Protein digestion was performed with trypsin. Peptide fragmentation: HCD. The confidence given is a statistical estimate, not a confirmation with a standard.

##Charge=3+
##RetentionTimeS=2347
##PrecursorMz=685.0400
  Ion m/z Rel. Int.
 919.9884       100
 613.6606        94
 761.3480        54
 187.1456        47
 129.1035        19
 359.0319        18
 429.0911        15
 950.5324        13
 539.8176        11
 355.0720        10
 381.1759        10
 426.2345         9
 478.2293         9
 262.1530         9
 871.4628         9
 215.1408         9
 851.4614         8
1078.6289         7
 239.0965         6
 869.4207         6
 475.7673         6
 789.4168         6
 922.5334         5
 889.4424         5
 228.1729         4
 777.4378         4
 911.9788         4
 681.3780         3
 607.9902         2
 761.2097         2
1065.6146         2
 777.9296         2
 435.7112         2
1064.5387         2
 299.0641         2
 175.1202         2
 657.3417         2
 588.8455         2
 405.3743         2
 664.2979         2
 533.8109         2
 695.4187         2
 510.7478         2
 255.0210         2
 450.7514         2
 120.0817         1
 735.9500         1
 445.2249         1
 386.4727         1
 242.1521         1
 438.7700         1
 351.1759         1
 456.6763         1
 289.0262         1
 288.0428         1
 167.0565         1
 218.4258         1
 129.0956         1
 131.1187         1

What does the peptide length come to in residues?
19 residues.

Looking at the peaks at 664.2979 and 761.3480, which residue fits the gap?
The observed gap, 97.0501, agrees with the residue mass of proline (P), 97.0528.

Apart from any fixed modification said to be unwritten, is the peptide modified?
No, none.

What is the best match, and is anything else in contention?
TLPGMARPIQVKPADSESR (secure, 99%)

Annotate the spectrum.
175.1202 → y_1
187.1456 → a_2
215.1408 → b_2
228.1729 → internal-VK
242.1521 → internal-IQ
262.1530 → y_2
381.1759 → y_7++
445.2249 → y_8++
478.2293 → y_4
613.6606 → y_17+++
664.2979 → y_6
695.4187 → b_13++
761.3480 → y_7
777.4378 → y_14++
871.4628 → y_16++
889.4424 → y_8
919.9884 → y_17++